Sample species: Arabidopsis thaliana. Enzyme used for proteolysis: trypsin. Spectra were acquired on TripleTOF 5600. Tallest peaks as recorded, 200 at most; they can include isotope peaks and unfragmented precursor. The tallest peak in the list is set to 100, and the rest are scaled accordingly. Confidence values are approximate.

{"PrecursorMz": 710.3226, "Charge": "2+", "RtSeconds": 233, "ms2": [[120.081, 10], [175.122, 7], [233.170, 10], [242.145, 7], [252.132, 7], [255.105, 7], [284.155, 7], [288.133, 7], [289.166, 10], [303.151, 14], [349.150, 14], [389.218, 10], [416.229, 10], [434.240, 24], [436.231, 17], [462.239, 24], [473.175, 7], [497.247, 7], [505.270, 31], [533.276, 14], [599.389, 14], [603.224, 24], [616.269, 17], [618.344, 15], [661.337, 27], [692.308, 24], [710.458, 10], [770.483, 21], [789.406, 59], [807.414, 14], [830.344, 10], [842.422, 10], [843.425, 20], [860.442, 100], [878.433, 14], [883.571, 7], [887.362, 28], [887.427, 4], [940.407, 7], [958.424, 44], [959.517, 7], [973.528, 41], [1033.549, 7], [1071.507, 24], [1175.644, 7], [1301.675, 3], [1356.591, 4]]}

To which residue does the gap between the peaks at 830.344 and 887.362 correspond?
They sit 57.018 apart, and that matches glycine (G) (residue mass 57.021).

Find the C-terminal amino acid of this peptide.
Arginine, symbol R.

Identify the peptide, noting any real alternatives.
GGSFLAGNLS[+79.9663]FNR
Confidence in the match: firm

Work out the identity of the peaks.
  120.08 immonium F
  175.12 y1
  289.17 y2
  349.15 b4
  434.24 a5
  436.23 y3
  462.24 b5
  533.28 b6
  603.22 y4
  618.34 y5-H3PO4
  661.34 p-H3PO4++
  789.41 y7-H3PO4
  830.34 y6
  860.44 y8-H3PO4
  887.36 y7
  940.41 y8-H2O
  958.42 y8
  973.53 y9-H3PO4
  1071.51 y9

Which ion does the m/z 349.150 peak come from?
mz=349.150; ion=b4; description=the first 4 residues (GGSF), charge 1+

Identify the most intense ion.
m/z 860.442 is y8-H3PO4: the last 8 residues (AGNLSFNR), charge 1+ after loss of phosphoric acid.

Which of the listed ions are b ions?
b4, b5 and b6.

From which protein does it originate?
(thale cress) hypothetical protein (AXX17_At3g04570, A0A384LLQ1), residues 377 to 389 (not unique: other genes encoding it, 1).